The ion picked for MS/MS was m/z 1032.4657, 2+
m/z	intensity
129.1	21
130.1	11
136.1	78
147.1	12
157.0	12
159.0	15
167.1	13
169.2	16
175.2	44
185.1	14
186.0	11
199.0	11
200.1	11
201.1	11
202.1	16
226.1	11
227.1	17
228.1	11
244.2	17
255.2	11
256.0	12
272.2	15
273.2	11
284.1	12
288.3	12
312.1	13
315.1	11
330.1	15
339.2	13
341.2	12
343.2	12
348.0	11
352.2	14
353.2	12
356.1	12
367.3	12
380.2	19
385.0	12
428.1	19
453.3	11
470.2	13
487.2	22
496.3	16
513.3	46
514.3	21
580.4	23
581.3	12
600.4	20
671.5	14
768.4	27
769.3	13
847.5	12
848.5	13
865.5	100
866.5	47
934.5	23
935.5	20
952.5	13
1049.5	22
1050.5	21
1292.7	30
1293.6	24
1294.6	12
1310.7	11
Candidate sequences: {"NSAGGTS[+79.9663]VGWDSPPASPLQR": "moderate, 70%", "NSAGGT[+79.9663]SVGWDSPPASPLQR": "very low, 25%"}
Positional isomers that this scan does not fully resolve.
Organism: Mus musculus
Observed mass: 2062.917 Da
Matched peaks (best match): 175.2 -> y_1; 513.3 -> y_4; 600.4 -> y_5; 671.5 -> y_6; 768.4 -> y_7; 865.5 -> y_8; 952.5 -> y_9; 1310.7 -> y_12; 202.1 -> b_2; 273.2 -> b_3; 330.1 -> b_4; 496.3 -> y_4-NH3; 848.5 -> y_8-NH3; 934.5 -> y_9-H2O; 1049.5 -> y_10-H2O; 1292.7 -> y_12-H2O; 185.1 -> b_2-NH3; 255.2 -> b_3-H2O; 312.1 -> b_4-H2O; 470.2 -> b_6-H2O; 847.5 -> y_8-H2O or y_17-H3PO4++; 159.0 -> imm. W; 514.3 -> y_4 M+1; 769.3 -> y_7 M+1; 866.5 -> y_8 M+1

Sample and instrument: Sample: Mus musculus. The measurements were made on Orbitrap Fusion Lumos. Fragment tolerance: 0.5 m/z.